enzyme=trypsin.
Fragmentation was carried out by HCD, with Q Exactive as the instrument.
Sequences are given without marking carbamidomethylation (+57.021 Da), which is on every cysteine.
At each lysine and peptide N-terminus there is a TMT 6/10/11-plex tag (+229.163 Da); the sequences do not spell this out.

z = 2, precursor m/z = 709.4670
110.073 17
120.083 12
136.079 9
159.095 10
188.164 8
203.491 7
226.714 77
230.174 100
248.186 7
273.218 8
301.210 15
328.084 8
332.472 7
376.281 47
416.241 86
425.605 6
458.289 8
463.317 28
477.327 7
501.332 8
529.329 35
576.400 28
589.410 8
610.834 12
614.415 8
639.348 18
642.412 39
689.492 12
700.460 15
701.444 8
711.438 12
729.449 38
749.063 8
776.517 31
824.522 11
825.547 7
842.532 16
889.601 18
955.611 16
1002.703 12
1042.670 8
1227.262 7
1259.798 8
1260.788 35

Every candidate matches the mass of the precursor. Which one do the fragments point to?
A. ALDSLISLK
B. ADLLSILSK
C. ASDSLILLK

ADLLSILSK (B).

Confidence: 0.99
Peak annotations: 230.17 (tag ion) | 273.22 (a_1) | 301.21 (b_1) | 376.28 (y_1) | 416.24 (b_2) | 463.32 (y_2) | 501.33 (a_3) | 529.33 (b_3) | 576.40 (y_3) | 614.42 (a_4) | 642.41 (b_4) | 689.49 (y_4) | 700.46 (precursor-H2O^2) | 701.44 (a_5) | 711.44 (b_5-H2O) | 729.45 (b_5) | 776.52 (y_5) | 824.52 (b_6-H2O) | 842.53 (b_6) | 889.60 (y_6) | 955.61 (b_7) | 1002.70 (y_7) | 1042.67 (b_8)